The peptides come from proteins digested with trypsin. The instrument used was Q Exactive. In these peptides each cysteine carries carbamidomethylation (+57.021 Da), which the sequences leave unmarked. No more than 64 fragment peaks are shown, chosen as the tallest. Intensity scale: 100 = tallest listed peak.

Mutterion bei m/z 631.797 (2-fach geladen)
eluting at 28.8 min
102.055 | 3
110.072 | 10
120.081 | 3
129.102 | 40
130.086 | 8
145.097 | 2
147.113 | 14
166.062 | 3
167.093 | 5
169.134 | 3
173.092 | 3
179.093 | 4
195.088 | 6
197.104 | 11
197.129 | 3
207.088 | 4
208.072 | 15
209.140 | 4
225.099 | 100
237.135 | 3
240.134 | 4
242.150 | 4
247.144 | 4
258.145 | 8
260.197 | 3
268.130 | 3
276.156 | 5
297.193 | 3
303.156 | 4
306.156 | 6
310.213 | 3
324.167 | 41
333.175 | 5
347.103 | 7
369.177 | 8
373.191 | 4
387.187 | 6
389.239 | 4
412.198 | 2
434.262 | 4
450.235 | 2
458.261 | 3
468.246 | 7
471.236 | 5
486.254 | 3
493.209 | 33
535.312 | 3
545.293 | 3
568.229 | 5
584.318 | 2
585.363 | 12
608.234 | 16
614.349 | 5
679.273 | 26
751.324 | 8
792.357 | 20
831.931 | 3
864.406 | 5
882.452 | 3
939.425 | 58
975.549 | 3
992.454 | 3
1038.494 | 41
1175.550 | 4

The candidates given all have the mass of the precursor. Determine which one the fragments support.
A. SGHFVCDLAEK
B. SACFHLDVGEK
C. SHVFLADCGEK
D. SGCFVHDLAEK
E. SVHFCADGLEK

SHVFLADCGEK, labeled C. Matches (b and y ions) = 3 for A, 4 for B, 14 for C, 3 for D and 8 for E.

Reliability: 99%
Annotation:
  102.06 E immonium
  110.07 H immonium
  120.08 F immonium
  129.10 y1-H2O
  130.09 y1-NH3
  147.11 y1
  197.10 a2
  207.09 b2-H2O
  209.14 internal-HV-CO
  225.10 b2
  237.14 internal-HV
  247.14 internal-VF
  258.15 y2-H2O
  276.16 y2
  306.16 b3-H2O
  324.17 b3
  333.18 y3
  347.10 internal-ADC
  471.24 b4
  493.21 y4
  584.32 b5
  608.23 y5
  679.27 y6
  792.36 y7
  939.43 y8
  1038.49 y9
  1175.55 y10